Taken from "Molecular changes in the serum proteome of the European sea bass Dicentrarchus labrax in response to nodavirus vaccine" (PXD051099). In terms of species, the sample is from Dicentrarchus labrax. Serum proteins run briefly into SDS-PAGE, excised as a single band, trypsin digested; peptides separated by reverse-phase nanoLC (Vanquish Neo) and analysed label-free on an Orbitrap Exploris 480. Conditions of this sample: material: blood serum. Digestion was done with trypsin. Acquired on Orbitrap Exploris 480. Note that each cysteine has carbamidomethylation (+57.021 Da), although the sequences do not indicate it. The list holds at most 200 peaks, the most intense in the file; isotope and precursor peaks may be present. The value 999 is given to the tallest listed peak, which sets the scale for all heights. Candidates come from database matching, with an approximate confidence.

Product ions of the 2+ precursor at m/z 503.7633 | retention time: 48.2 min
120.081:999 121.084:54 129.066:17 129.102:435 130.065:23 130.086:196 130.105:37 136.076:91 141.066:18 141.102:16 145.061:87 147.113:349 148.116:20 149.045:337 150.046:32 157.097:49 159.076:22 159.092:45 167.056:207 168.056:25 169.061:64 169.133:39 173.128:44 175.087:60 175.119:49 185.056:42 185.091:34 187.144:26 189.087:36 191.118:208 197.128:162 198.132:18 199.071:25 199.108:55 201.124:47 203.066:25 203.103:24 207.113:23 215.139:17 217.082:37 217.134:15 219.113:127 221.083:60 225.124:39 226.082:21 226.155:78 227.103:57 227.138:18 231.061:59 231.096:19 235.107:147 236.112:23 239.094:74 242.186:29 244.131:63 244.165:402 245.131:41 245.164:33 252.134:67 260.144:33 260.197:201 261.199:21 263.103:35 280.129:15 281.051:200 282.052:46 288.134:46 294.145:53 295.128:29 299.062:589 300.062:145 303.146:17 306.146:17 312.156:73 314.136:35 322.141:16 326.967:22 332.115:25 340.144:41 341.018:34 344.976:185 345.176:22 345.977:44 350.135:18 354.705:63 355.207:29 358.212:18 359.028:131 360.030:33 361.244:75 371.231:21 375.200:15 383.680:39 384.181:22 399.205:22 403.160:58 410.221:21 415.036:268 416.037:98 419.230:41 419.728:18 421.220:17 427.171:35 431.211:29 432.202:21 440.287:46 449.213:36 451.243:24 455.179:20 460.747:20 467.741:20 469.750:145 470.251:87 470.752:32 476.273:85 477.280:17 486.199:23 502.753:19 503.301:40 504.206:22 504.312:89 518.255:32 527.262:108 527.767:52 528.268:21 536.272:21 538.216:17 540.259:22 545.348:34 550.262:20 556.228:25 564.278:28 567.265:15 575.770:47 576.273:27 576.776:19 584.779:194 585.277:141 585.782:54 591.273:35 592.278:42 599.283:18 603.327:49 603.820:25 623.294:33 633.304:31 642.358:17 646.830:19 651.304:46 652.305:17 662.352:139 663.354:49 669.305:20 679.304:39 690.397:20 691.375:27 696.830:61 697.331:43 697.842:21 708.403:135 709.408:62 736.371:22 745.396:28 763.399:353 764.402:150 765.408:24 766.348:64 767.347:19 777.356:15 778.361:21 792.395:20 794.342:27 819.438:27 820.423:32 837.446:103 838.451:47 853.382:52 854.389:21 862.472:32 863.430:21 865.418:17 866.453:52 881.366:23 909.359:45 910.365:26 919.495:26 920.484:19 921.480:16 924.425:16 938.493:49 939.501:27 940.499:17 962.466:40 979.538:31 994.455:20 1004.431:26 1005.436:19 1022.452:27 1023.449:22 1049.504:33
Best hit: SGVTWDTLK 99%
Mods: none; Formula: C45H71N11O15; Calculated mass: 1005.5131 Da; Explained intensity: 20%; Bond coverage: 8 of 8; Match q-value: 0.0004; Termini: one end was not made by the enzyme
Annotated peaks:
mz,ion
129.102,y1-H2O
130.086,y1-NH3
130.105,y1-H2O isotope
145.061,b2
147.113,y1
148.116,y1 isotope
159.092,imm(W)
242.186,y2-H2O
244.131,b3
260.197,y2
261.199,y2 isotope
345.176,b4
361.244,y3
451.243,y8-H2O++
476.273,y4
477.280,y4 isotope
662.352,y5
663.354,y5 isotope
745.396,y6-H2O
763.399,y6
764.402,y6 isotope
765.408,y6 2nd isotope
862.472,y7
919.495,y8